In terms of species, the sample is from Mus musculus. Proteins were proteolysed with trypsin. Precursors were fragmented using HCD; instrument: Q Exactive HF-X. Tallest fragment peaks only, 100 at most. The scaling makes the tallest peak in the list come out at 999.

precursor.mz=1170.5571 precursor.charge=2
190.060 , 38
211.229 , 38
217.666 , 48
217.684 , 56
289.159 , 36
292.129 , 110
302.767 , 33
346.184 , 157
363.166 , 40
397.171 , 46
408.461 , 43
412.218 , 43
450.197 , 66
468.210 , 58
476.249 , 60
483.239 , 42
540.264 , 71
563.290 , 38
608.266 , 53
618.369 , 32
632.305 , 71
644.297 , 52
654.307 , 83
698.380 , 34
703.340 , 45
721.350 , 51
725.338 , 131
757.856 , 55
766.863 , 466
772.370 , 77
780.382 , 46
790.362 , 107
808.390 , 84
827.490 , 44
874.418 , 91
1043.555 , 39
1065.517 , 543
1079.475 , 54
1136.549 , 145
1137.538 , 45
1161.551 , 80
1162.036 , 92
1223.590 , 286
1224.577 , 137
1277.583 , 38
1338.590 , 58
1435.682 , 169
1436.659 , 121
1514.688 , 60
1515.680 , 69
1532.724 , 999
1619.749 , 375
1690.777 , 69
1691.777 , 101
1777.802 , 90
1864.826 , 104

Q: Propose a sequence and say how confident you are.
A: IAYQSSASPPDSAPGSVANGHGGGR
How sure: 99%

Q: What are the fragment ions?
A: y3 = 289.16 | y4 = 346.18 | y5 = 483.24 | y6 = 540.26 | y7 = 654.31 | y8 = 725.34 | y12 = 1065.52 | y13 = 1136.55 | y14 = 1223.59 | y15 = 1338.59 | y16 = 1435.68 | y17 = 1532.72 | y17(2+) = 766.86 | y18 = 1619.75 | y19 = 1690.78 | y20 = 1777.80 | y21 = 1864.83 | b4 = 476.25 | b5 = 563.29 | b7 = 721.35 | b8 = 808.39 | y17-H2O = 1514.69 | y17-NH3 = 1515.68 | y17-H2O(2+) = 757.86 | b6-H2O = 632.31 | b7-H2O = 703.34 | b8-H2O = 790.36 | a8 = 780.38 | parent-H2O(2+) = 1161.55 | parent-NH3(2+) = 1162.04 | internal-YQ = 292.13 | internal-AYQ = 363.17 | internal-SPPD = 397.17 | internal-PGSVA = 412.22 | internal-AYQS = 450.20 | internal-PPDSA = 468.21 | y19 iso1 = 1691.78

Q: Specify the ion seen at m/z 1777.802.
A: The peak at m/z 1777.802 belongs to y20, i.e. the last 20 residues (SASPPDSAPGSVANGHGGGR), charge 1+.

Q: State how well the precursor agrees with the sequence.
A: With a calculated m/z of 1170.5518, the error comes to +4.5 ppm.

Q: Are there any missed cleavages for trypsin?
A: No.